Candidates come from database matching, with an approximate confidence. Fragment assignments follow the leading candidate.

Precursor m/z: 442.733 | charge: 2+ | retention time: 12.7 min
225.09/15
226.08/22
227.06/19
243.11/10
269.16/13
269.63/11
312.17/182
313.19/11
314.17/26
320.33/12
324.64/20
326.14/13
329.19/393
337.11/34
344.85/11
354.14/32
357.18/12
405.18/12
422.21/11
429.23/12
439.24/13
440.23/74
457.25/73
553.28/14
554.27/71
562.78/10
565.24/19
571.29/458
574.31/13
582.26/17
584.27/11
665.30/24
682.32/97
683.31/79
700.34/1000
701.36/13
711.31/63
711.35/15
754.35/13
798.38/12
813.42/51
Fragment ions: y_3-NH3 = 312.17, b_3 = 314.17, y_3 = 329.19, y_4-H2O = 439.24, y_4-NH3 = 440.23, y_4 = 457.25, y_5-NH3 = 554.27, y_5 = 571.29, y_6-H2O = 682.32, y_6-NH3 = 683.31, y_6 = 700.34, y_7 = 813.42
Proposed peptide: AIENQPGR
Confidence: 99%
Molecular formula: C36H61N13O13
Monoisotopic mass: 883.4512 Da
Bond coverage: 5 of 7
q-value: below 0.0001
From protein: Phosphogluconate dehydratase (edd, A0A0H3CB86)
Residues: 32-39
Protein's organism: Caulobacter vibrioides

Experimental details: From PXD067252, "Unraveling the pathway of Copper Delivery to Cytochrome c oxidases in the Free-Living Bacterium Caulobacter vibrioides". Sample: Caulobacter vibrioides NA1000. Experimental condition: strain: NA1000; material: whole cells. Proteolysis: trypsin. MS/MS acquired on timsTOF Pro.